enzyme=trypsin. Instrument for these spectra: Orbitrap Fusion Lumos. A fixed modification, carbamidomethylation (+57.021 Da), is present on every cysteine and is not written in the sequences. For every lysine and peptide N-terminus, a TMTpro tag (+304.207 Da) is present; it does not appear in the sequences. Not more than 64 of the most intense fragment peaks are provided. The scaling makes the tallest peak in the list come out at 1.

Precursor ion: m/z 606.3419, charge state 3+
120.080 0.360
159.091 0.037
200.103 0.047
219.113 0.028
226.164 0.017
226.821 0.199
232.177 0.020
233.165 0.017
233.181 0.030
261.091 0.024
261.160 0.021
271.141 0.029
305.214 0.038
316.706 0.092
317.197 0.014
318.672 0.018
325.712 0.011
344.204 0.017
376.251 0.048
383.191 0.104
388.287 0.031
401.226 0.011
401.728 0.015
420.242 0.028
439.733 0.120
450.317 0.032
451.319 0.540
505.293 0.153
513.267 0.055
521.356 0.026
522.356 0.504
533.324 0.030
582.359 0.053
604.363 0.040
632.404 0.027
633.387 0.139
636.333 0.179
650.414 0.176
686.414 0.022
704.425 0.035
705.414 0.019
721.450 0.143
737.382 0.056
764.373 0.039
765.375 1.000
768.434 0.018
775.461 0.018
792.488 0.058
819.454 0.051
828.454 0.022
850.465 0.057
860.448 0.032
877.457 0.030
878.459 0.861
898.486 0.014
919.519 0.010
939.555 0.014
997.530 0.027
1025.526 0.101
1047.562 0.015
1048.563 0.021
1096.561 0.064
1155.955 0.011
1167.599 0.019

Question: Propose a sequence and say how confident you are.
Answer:
- AEMELFAAQAK | firm, 99%

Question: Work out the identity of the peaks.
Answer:
765.375	b4
878.459	b5
451.319	y1
522.356	y2
120.080	imm F
636.333	b3
650.414	y3
505.293	b2
721.450	y4
633.387	y3-NH3
1025.526	b6
1096.561	b7
792.488	y5
850.465	a5
737.382	a4
376.251	b1
200.103	internal-AQ
305.214	tag ion
704.425	y4-NH3
860.448	b5-H2O
271.141	internal-AAQ
219.113	internal-FA
632.404	y3-H2O
997.530	a6
261.091	internal-EM
261.160	internal-LF
1167.599	b8
775.461	y5-NH3
226.164	y1^2+
233.165	internal-LF-CO
317.197	y3-NH3^2+
939.555	y6
325.712	y3^2+

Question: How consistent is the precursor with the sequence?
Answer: m/z calculated: 606.3423. Resulting error: -0.6 ppm.

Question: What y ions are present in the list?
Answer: y1, y2, y3, y4, y5 and y6.